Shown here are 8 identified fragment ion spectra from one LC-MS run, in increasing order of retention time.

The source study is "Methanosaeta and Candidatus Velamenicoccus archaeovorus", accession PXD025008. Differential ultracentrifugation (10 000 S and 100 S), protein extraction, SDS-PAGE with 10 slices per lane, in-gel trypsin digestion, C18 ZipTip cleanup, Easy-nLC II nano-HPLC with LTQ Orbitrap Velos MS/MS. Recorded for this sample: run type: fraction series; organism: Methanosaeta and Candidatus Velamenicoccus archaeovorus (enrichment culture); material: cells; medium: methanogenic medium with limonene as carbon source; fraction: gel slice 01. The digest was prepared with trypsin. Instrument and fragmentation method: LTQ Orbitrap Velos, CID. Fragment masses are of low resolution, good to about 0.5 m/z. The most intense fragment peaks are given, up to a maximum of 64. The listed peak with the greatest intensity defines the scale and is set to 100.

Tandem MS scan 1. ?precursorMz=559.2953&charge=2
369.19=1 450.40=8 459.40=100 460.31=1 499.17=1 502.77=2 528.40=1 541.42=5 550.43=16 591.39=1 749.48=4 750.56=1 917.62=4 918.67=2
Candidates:
  LSPAGTSTVER (fairly high, 90%)
Modifications: none; Precursor error: -1.3 ppm; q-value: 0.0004
What each peak is:
369.19=1 [?] 450.40=8 [y9-H2O²⁺] 459.40=100 [y9²⁺] 460.31=1 [?] 499.17=1 [?] 502.77=2 [?] 528.40=1 [?] 541.42=5 [?] 550.43=16 [precursor-H2O²⁺] 591.39=1 [?] 749.48=4 [y7] 750.56=1 [y7 13C] 917.62=4 [y9] 918.67=2 [y9 13C]

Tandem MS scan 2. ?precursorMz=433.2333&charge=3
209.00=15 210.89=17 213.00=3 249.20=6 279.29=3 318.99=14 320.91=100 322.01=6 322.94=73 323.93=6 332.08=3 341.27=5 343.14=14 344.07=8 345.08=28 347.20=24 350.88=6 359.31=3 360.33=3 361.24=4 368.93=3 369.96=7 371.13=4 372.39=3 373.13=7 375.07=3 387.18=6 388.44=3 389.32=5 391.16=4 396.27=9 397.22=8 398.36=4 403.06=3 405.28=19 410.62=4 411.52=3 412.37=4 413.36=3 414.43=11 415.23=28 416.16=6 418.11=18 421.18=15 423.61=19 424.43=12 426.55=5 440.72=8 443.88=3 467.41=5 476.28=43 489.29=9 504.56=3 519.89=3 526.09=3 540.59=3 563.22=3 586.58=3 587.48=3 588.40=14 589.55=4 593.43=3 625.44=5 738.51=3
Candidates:
  QIVAPTAGAAAGDR (high, 99%)
Modifications: none; Precursor error: -0.4 ppm; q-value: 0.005
What each peak is:
209.00=15 [?] 210.89=17 [?] 213.00=3 [?] 249.20=6 [?] 279.29=3 [?] 318.99=14 [?] 320.91=100 [?] 322.01=6 [?] 322.94=73 [?] 323.93=6 [?] 332.08=3 [?] 341.27=5 [?] 343.14=14 [?] 344.07=8 [?] 345.08=28 [y8²⁺] 347.20=24 [y3] 350.88=6 [?] 359.31=3 [?] 360.33=3 [?] 361.24=4 [?] 368.93=3 [?] 369.96=7 [?] 371.13=4 [?] 372.39=3 [?] 373.13=7 [?] 375.07=3 [?] 387.18=6 [?] 388.44=3 [?] 389.32=5 [?] 391.16=4 [?] 396.27=9 [b9-H2O²⁺] 397.22=8 [?] 398.36=4 [?] 403.06=3 [?] 405.28=19 [b9²⁺] 410.62=4 [?] 411.52=3 [?] 412.37=4 [b4] 413.36=3 [?] 414.43=11 [?] 415.23=28 [?] 416.16=6 [?] 418.11=18 [y4] 421.18=15 [?] 423.61=19 [?] 424.43=12 [?] 426.55=5 [?] 440.72=8 [b10²⁺] 443.88=3 [?] 467.41=5 [?] 476.28=43 [b11²⁺] 489.29=9 [y5] 504.56=3 [?] 519.89=3 [?] 526.09=3 [?] 540.59=3 [?] 563.22=3 [?] 586.58=3 [?] 587.48=3 [?] 588.40=14 [?] 589.55=4 [?] 593.43=3 [?] 625.44=5 [?] 738.51=3 [b8]

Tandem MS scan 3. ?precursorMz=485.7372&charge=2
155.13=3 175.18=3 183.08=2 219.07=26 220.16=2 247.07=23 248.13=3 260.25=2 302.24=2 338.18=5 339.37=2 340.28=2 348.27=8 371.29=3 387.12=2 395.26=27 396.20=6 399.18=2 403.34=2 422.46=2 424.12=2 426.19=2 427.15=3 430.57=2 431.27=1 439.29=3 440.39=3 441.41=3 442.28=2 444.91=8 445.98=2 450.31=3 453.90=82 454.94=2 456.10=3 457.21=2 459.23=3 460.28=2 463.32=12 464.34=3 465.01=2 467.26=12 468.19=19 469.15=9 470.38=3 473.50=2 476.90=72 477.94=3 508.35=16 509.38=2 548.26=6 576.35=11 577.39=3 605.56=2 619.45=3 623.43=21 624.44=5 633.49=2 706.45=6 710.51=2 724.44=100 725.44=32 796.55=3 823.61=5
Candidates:
  M[+15.9949]VTDIGYR (high, 99%)
Modifications: oxidation on M1; Precursor error: +0.9 ppm; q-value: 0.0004
What each peak is:
155.13=3 [?] 175.18=3 [y1] 183.08=2 [?] 219.07=26 [a2] 220.16=2 [?] 247.07=23 [b2] 248.13=3 [?] 260.25=2 [?] 302.24=2 [?] 338.18=5 [y2] 339.37=2 [?] 340.28=2 [?] 348.27=8 [b3] 371.29=3 [?] 387.12=2 [?] 395.26=27 [y3] 396.20=6 [y3 13C] 399.18=2 [?] 403.34=2 [?] 422.46=2 [?] 424.12=2 [?] 426.19=2 [?] 427.15=3 [?] 430.57=2 [?] 431.27=1 [?] 439.29=3 [?] 440.39=3 [?] 441.41=3 [?] 442.28=2 [?] 444.91=8 [?] 445.98=2 [?] 450.31=3 [?] 453.90=82 [?] 454.94=2 [?] 456.10=3 [?] 457.21=2 [?] 459.23=3 [?] 460.28=2 [?] 463.32=12 [b4] 464.34=3 [b4 13C] 465.01=2 [?] 467.26=12 [?] 468.19=19 [?] 469.15=9 [?] 470.38=3 [?] 473.50=2 [?] 476.90=72 [precursor-H2O²⁺] 477.94=3 [?] 508.35=16 [y4] 509.38=2 [y4 13C] 548.26=6 [?] 576.35=11 [b5] 577.39=3 [b5 13C] 605.56=2 [?] 619.45=3 [?] 623.43=21 [y5] 624.44=5 [y5 13C] 633.49=2 [?] 706.45=6 [y6-H2O] 710.51=2 [?] 724.44=100 [y6] 725.44=32 [y6 13C] 796.55=3 [b7] 823.61=5 [y7]

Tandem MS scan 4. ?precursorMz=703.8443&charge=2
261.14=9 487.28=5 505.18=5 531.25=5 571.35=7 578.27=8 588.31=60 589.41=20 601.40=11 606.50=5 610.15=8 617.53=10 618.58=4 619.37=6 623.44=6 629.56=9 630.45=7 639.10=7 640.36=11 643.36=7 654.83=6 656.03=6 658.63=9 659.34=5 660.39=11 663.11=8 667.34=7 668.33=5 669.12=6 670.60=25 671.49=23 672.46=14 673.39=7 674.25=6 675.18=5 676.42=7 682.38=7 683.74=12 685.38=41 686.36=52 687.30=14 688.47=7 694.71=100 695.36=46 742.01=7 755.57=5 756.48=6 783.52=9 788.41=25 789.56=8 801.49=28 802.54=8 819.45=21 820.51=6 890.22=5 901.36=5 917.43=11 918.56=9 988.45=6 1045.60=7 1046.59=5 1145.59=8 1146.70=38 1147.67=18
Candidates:
  IM[+15.9949]TGAESLPGTEGK (fairly high, 90%)
Modifications: oxidation on M2; Precursor error: -1.3 ppm; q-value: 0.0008
What each peak is:
261.14=9 [b2] 487.28=5 [?] 505.18=5 [?] 531.25=5 [?] 571.35=7 [y6-NH3] 578.27=8 [?] 588.31=60 [y6] 589.41=20 [y6 13C] 601.40=11 [b6-H2O] 606.50=5 [?] 610.15=8 [?] 617.53=10 [?] 618.58=4 [?] 619.37=6 [b6] 623.44=6 [?] 629.56=9 [?] 630.45=7 [?] 639.10=7 [?] 640.36=11 [?] 643.36=7 [?] 654.83=6 [?] 656.03=6 [?] 658.63=9 [?] 659.34=5 [?] 660.39=11 [?] 663.11=8 [?] 667.34=7 [?] 668.33=5 [?] 669.12=6 [?] 670.60=25 [?] 671.49=23 [?] 672.46=14 [?] 673.39=7 [?] 674.25=6 [?] 675.18=5 [?] 676.42=7 [?] 682.38=7 [?] 683.74=12 [?] 685.38=41 [?] 686.36=52 [?] 687.30=14 [?] 688.47=7 [?] 694.71=100 [precursor-H2O²⁺] 695.36=46 [?] 742.01=7 [?] 755.57=5 [?] 756.48=6 [?] 783.52=9 [?] 788.41=25 [y8] 789.56=8 [y8 13C] 801.49=28 [?] 802.54=8 [?] 819.45=21 [b8] 820.51=6 [b8 13C] 890.22=5 [?] 901.36=5 [?] 917.43=11 [y9] 918.56=9 [?] 988.45=6 [y10] 1045.60=7 [y11] 1046.59=5 [?] 1145.59=8 [?] 1146.70=38 [y12] 1147.67=18 [y12 13C]

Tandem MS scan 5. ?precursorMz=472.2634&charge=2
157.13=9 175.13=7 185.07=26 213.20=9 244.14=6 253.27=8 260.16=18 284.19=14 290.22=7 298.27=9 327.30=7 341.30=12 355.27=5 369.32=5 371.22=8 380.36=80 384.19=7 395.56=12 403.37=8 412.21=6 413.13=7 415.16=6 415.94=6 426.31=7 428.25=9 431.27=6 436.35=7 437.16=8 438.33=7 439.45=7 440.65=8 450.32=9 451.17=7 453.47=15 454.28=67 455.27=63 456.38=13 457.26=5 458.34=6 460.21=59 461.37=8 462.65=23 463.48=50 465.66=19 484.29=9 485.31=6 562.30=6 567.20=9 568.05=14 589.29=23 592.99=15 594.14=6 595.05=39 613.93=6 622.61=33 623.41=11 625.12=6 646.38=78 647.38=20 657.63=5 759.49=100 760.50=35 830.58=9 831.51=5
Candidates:
  LALGEGIDR (high, 99%)
Modifications: none; Precursor error: -1.3 ppm; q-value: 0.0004
What each peak is:
157.13=9 [a2 or y1-H2O] 175.13=7 [y1] 185.07=26 [b2] 213.20=9 [?] 244.14=6 [?] 253.27=8 [?] 260.16=18 [?] 284.19=14 [?] 290.22=7 [y2] 298.27=9 [b3] 327.30=7 [?] 341.30=12 [?] 355.27=5 [b4] 369.32=5 [?] 371.22=8 [?] 380.36=80 [y7²⁺] 384.19=7 [?] 395.56=12 [?] 403.37=8 [y3] 412.21=6 [?] 413.13=7 [?] 415.16=6 [?] 415.94=6 [?] 426.31=7 [?] 428.25=9 [?] 431.27=6 [?] 436.35=7 [?] 437.16=8 [?] 438.33=7 [?] 439.45=7 [?] 440.65=8 [?] 450.32=9 [?] 451.17=7 [?] 453.47=15 [?] 454.28=67 [?] 455.27=63 [?] 456.38=13 [?] 457.26=5 [?] 458.34=6 [?] 460.21=59 [y4] 461.37=8 [y4 13C] 462.65=23 [?] 463.48=50 [precursor-H2O²⁺] 465.66=19 [?] 484.29=9 [b5] 485.31=6 [?] 562.30=6 [?] 567.20=9 [?] 568.05=14 [?] 589.29=23 [y5] 592.99=15 [?] 594.14=6 [?] 595.05=39 [?] 613.93=6 [?] 622.61=33 [?] 623.41=11 [?] 625.12=6 [?] 646.38=78 [y6] 647.38=20 [y6 13C] 657.63=5 [?] 759.49=100 [y7] 760.50=35 [y7 13C] 830.58=9 [y8] 831.51=5 [y8 13C]

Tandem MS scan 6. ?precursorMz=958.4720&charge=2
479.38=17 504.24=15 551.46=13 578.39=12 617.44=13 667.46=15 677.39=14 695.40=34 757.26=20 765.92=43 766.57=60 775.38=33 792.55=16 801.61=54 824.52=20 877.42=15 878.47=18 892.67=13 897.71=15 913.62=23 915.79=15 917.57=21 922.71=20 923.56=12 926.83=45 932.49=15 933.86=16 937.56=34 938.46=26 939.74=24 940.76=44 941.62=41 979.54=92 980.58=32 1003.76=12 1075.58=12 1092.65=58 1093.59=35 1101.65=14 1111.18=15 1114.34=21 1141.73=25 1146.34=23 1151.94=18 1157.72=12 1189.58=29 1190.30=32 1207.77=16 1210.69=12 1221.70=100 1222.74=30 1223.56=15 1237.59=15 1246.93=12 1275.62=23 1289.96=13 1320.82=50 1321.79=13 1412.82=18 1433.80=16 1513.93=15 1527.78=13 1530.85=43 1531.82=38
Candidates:
  GAADAPLVEIGM[+15.9949]GTLDQNK (high, 99%)
Modifications: oxidation on M12; Precursor error: -3.3 ppm; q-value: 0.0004
What each peak is:
479.38=17 [?] 504.24=15 [y4] 551.46=13 [?] 578.39=12 [b7-H2O] 617.44=13 [y5] 667.46=15 [a8] 677.39=14 [b8-H2O] 695.40=34 [b8] 757.26=20 [?] 765.92=43 [y14²⁺] 766.57=60 [?] 775.38=33 [y7] 792.55=16 [?] 801.61=54 [y15²⁺] 824.52=20 [b9] 877.42=15 [?] 878.47=18 [?] 892.67=13 [?] 897.71=15 [?] 913.62=23 [?] 915.79=15 [?] 917.57=21 [?] 922.71=20 [?] 923.56=12 [?] 926.83=45 [?] 932.49=15 [?] 933.86=16 [?] 937.56=34 [b10] 938.46=26 [b10 13C] 939.74=24 [?] 940.76=44 [?] 941.62=41 [?] 979.54=92 [y9] 980.58=32 [y9 13C] 1003.76=12 [?] 1075.58=12 [y10-NH3] 1092.65=58 [y10] 1093.59=35 [y10 13C] 1101.65=14 [?] 1111.18=15 [?] 1114.34=21 [?] 1141.73=25 [b12] 1146.34=23 [?] 1151.94=18 [?] 1157.72=12 [?] 1189.58=29 [?] 1190.30=32 [?] 1207.77=16 [?] 1210.69=12 [?] 1221.70=100 [y11] 1222.74=30 [y11 13C] 1223.56=15 [?] 1237.59=15 [?] 1246.93=12 [?] 1275.62=23 [?] 1289.96=13 [?] 1320.82=50 [y12] 1321.79=13 [y12 13C] 1412.82=18 [b15] 1433.80=16 [y13] 1513.93=15 [?] 1527.78=13 [b16] 1530.85=43 [y14] 1531.82=38 [y14 13C]

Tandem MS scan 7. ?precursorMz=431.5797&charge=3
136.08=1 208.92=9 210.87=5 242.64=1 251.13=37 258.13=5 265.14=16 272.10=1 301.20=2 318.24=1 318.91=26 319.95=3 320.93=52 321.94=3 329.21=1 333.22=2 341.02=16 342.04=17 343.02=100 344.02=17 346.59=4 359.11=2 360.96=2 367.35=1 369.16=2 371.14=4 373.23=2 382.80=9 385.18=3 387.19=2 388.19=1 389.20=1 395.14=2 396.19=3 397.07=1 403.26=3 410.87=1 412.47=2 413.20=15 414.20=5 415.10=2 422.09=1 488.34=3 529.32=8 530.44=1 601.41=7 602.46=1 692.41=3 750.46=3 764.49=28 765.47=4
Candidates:
  FGQPVYIDILK (fairly high, 90%)
Modifications: none; Precursor error: -0.3 ppm; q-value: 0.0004
What each peak is:
136.08=1 [?] 208.92=9 [?] 210.87=5 [?] 242.64=1 [?] 251.13=37 [?] 258.13=5 [?] 265.14=16 [b5²⁺] 272.10=1 [?] 301.20=2 [?] 318.24=1 [?] 318.91=26 [?] 319.95=3 [?] 320.93=52 [?] 321.94=3 [?] 329.21=1 [?] 333.22=2 [b3] 341.02=16 [?] 342.04=17 [?] 343.02=100 [?] 344.02=17 [?] 346.59=4 [?] 359.11=2 [?] 360.96=2 [?] 367.35=1 [?] 369.16=2 [?] 371.14=4 [?] 373.23=2 [?] 382.80=9 [y6²⁺] 385.18=3 [?] 387.19=2 [?] 388.19=1 [?] 389.20=1 [?] 395.14=2 [?] 396.19=3 [?] 397.07=1 [?] 403.26=3 [b7²⁺] 410.87=1 [?] 412.47=2 [?] 413.20=15 [b4-NH3] 414.20=5 [b4-NH3 13C] 415.10=2 [?] 422.09=1 [?] 488.34=3 [y4] 529.32=8 [b5] 530.44=1 [b5 13C] 601.41=7 [y5] 602.46=1 [y5 13C] 692.41=3 [b6] 750.46=3 [?] 764.49=28 [y6] 765.47=4 [y6 13C]

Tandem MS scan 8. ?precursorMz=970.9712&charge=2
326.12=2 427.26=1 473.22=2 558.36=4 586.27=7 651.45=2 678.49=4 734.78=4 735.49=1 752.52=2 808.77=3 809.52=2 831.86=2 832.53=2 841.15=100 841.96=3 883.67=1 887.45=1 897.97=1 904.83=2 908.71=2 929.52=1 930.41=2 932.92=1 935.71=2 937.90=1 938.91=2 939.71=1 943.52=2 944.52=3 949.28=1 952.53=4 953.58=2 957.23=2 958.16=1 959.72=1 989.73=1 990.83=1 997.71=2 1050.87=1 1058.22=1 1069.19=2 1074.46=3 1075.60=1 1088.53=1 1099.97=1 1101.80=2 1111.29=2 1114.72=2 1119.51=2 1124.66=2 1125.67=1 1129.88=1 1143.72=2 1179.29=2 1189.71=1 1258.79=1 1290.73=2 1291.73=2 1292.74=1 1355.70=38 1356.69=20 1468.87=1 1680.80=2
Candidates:
  FLPDIPDEM[+15.9949]DTPFIFK (high, 99%)
Modifications: oxidation on M9; Precursor error: +0.0 ppm; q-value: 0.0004
What each peak is:
326.12=2 [?] 427.26=1 [?] 473.22=2 [b4] 558.36=4 [a5] 586.27=7 [b5] 651.45=2 [y5] 678.49=4 [y11²⁺] 734.78=4 [y12²⁺] 735.49=1 [?] 752.52=2 [?] 808.77=3 [?] 809.52=2 [?] 831.86=2 [y14-H2O²⁺] 832.53=2 [?] 841.15=100 [y14²⁺] 841.96=3 [?] 883.67=1 [?] 887.45=1 [?] 897.97=1 [?] 904.83=2 [?] 908.71=2 [?] 929.52=1 [?] 930.41=2 [?] 932.92=1 [?] 935.71=2 [?] 937.90=1 [?] 938.91=2 [?] 939.71=1 [?] 943.52=2 [?] 944.52=3 [?] 949.28=1 [?] 952.53=4 [?] 953.58=2 [?] 957.23=2 [?] 958.16=1 [?] 959.72=1 [?] 989.73=1 [?] 990.83=1 [?] 997.71=2 [?] 1050.87=1 [?] 1058.22=1 [?] 1069.19=2 [?] 1074.46=3 [b9] 1075.60=1 [b9 13C] 1088.53=1 [?] 1099.97=1 [?] 1101.80=2 [?] 1111.29=2 [?] 1114.72=2 [?] 1119.51=2 [?] 1124.66=2 [?] 1125.67=1 [?] 1129.88=1 [?] 1143.72=2 [?] 1179.29=2 [?] 1189.71=1 [?] 1258.79=1 [?] 1290.73=2 [?] 1291.73=2 [?] 1292.74=1 [?] 1355.70=38 [y11] 1356.69=20 [y11 13C] 1468.87=1 [?] 1680.80=2 [?]